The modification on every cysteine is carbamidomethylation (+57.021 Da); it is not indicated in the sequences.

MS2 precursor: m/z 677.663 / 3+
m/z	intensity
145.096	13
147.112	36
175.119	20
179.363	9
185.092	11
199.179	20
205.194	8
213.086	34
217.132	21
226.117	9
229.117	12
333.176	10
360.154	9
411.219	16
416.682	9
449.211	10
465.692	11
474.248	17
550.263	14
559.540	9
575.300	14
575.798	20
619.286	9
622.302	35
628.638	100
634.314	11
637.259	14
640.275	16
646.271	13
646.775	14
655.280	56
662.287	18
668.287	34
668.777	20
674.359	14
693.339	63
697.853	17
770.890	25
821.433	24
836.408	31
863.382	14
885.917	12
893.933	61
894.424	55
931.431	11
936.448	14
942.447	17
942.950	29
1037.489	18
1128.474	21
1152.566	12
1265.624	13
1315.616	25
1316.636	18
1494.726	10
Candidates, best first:
  FPDMFKDITDKATSTGEK (0.99)
Modified residues: none; Formula: C89H139N21O31S; Monoisotopic mass: 2029.9667 Da; Backbone bonds with an ion: 12 of 17; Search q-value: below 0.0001; Taxon: Bacillus atrophaeus; Order taken from the database: F5-K6, I8-T9, T13-T15, G16-E17
Ion assignments:
y1 147.112
a2 217.132
y3 333.176
b3 360.154
y8^2+ 411.219
y11^2+ 575.798
internal PDMFK 619.286
y6 622.302
y17^3+ 628.638
y7 693.339
y14^2+ 770.890
y8 821.433
y15^2+ 836.408
b7-H2O 863.382
y16^2+ 893.933
y9 936.448
y17^2+ 942.447
y17^2+ 13C 942.950
y12 1265.624

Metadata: Organism(s): Bacillus atrophaeus ATCC 9372. Sample details: strain: ATCC 9372; material: spores; extract: SDS-PAGE single band, trypsin digest. Digestion enzyme: trypsin. Spectra were acquired on Q Exactive HF.